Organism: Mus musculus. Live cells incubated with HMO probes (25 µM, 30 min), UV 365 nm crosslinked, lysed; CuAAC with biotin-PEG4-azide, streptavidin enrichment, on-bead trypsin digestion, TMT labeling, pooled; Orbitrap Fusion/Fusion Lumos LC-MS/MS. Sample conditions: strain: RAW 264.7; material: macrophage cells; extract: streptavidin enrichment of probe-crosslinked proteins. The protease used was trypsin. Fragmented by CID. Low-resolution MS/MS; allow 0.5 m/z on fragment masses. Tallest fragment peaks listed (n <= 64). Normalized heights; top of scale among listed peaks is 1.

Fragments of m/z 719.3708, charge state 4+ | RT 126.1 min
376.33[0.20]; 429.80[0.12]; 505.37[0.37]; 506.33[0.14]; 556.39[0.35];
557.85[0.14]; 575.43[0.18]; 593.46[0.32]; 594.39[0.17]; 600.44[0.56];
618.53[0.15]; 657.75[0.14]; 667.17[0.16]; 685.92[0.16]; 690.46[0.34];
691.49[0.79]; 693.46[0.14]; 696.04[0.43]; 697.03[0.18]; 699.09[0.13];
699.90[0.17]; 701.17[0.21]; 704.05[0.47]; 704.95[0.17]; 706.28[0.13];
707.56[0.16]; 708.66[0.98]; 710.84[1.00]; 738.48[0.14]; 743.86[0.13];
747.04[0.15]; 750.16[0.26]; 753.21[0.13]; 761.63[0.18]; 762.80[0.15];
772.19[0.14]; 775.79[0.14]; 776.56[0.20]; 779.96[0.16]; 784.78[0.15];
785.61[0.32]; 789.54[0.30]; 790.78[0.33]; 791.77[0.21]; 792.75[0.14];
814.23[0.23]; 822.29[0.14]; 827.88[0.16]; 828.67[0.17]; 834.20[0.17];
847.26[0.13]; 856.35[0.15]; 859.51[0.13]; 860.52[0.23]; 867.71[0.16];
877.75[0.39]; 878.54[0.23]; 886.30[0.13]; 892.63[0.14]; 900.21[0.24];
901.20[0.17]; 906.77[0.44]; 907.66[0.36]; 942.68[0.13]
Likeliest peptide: (tmt)-YLSPVSAEGAQGGTIAPMTGTIEK(tmt) plus a calcium ion in place of two protons (+37.947 Da), site not determined
Estimated confidence: toss-up, 40%
Fragment annotation: 376.33 y(1) | 505.37 y(2) | 575.43 b(3)-H2O | 593.46 b(3) | 594.39 b(3) isotope | 618.53 y(3) | 690.46 b(4) | 696.04 y(11)++ | 753.21 y(13)++ | 776.56 y(5) | 789.54 b(5) | 860.52 y(6)-NH3 | 877.75 y(6)